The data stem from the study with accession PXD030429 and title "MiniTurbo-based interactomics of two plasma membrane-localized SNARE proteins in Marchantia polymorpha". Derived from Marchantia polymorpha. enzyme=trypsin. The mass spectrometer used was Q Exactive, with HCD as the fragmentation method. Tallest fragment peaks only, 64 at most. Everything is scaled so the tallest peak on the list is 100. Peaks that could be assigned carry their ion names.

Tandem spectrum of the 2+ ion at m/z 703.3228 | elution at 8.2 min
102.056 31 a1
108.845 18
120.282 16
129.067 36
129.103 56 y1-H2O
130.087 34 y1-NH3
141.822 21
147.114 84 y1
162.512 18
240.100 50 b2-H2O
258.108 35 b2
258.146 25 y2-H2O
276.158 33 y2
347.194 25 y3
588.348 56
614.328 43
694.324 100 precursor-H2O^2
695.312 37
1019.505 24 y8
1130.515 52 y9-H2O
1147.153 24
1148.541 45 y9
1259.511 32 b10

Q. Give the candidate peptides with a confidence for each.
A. EQEMQREQAEK (confidence 99%)